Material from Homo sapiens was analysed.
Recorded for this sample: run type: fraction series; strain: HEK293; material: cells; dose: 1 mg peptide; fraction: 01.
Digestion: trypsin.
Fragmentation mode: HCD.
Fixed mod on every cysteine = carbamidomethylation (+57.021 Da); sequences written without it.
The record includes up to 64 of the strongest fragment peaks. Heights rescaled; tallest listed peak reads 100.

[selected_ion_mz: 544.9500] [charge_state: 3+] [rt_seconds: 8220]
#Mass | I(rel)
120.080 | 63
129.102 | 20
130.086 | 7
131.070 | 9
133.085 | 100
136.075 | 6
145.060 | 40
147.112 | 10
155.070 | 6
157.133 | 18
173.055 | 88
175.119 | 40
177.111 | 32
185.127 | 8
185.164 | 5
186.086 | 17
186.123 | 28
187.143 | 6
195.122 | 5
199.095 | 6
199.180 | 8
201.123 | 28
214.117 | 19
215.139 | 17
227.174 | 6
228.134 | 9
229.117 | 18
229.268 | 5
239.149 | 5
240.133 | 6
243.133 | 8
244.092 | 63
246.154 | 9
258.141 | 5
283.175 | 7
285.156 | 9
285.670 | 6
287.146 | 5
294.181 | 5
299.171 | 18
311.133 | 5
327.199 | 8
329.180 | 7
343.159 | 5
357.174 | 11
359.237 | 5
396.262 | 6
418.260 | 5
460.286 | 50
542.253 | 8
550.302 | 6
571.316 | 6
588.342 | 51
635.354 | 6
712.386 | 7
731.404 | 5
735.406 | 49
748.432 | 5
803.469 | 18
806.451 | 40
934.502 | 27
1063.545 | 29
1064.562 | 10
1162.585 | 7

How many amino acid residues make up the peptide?
Residue count: 14.

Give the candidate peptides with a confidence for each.
[+43.0058]-EAINVEQAFQTIAR - 90%

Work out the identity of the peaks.
b1 = 173.06; b2 = 244.09; imm F = 120.08; y5 = 588.34; y4 = 460.29; y6 = 735.41; y7 = 806.45; y1 = 175.12; a1 = 145.06; y9 = 1063.55; NV-CO internal = 186.12; VE-CO internal = 201.12; y8 = 934.50; NV internal = 214.12; AI-CO internal = 157.13; VE internal = 229.12; AIN internal = 299.17; TI internal = 215.14; b3 = 357.17; IN internal = 228.13; y2 = 246.15; INV internal = 327.20; AI internal = 185.13; a3 = 329.18; y5-H2O 2+ = 285.67; TI-CO internal = 187.14; y5-NH3 = 571.32; y3 = 359.24; NVE internal = 343.16